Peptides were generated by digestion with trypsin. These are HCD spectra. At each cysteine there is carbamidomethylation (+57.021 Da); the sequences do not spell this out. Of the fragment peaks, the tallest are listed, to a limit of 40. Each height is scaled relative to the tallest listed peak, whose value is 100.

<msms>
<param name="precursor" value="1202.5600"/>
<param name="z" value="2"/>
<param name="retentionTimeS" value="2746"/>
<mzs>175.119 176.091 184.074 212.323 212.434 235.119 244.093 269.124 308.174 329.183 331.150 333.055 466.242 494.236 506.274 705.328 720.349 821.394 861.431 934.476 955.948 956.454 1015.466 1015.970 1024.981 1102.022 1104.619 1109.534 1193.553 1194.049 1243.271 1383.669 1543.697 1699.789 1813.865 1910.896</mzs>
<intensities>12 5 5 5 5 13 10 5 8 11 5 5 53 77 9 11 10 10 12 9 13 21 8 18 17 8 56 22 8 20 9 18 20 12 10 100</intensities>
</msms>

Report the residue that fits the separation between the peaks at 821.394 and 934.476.
For a gap of 113.082, the match is leucine or isoleucine (L/I), with residue mass 113.084.

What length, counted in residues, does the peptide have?
23 amino acid residues.

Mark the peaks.
175.119 (y1 +R); 720.349 (y7); 821.394 (y8 +T); 934.476 (y9 +L); 1383.669 (y13); 1543.697 (y14 +C); 1699.789 (y16 +GV); 1813.865 (y17 +N); 1910.896 (y18 +P); 955.948 (y18^2); 1109.534 (y21^2 +GIH); 244.093 (b3 +ADG); 494.236 (b5 +IH); 705.328 (b7 +PN); 861.431 (b9 +GV); 1015.466 (y19-18^2); 1015.970 (y19-17^2); 466.242 (a5); 1193.553 (parent-18^2); 1194.049 (parent-17^2); 235.119 (int. HP); 269.124 (int. PNG); 308.174 (int. GIH); 956.454 (y18^2 iso1)

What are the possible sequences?
ADGIHPNGVCSTNFLTCSGGIAR
How sure: 99%
Alternative assignments: none

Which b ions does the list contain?
b3, b5, b7 and b9.